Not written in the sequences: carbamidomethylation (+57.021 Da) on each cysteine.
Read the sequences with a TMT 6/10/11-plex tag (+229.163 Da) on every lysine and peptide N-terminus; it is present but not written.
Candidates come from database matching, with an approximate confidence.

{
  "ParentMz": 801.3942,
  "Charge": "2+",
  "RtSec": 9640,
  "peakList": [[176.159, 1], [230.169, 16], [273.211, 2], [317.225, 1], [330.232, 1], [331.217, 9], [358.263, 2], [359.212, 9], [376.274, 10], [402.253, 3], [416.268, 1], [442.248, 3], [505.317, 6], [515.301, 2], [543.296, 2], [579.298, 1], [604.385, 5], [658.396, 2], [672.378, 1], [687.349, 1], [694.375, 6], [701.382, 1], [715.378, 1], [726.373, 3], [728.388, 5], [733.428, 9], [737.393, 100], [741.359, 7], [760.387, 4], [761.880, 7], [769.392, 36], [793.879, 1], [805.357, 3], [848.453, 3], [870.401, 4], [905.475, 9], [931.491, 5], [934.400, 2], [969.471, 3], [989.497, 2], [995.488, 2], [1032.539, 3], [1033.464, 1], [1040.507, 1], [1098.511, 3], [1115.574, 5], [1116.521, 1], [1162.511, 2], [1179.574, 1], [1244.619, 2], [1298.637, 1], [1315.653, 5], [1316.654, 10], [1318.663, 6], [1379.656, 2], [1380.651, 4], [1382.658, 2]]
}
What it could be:
1. EM[+15.9949]TM[+15.9949]DEVEK, probability 99%
PTMs: oxidation on M2 and oxidation on M4 | Elemental formula: C60[13C]8H114N12[15N]2O25S2 | Calculated monoisotopic mass: 1600.7730 Da | Error: +0.5 ppm | Share of listed intensity explained: 38% | Bond coverage: 7 of 8 | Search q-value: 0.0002
Ions assigned: 769.392 is p-CH4SO²⁺, 230.169 is whole tag, 376.274 is y1, 331.217 is a1, 359.212 is b1, 733.428 is y4, 505.317 is y2, 931.491 is y6-CH4SO, 604.385 is y3, 805.357 is b5-CH4SO, 848.453 is y5, 1032.539 is y7-CH4SO, 442.248 is b2-CH4SO, 543.296 is b3-CH4SO, 358.263 is y1-H2O, 1162.511 is b8-CH4SO, 934.400 is b6-CH4SO, 995.488 is y6, 579.298 is a3, 1033.464 is b7-CH4SO, 1179.574 is y8-CH4SO

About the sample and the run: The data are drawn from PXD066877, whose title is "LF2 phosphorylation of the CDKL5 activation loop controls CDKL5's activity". Organism of origin: Chlamydomonas reinhardtii. Experimental condition: method: TMT 6-plex, Q Exactive Plus. Peptides were produced with trypsin as the protease. Fragmentation was done with HCD.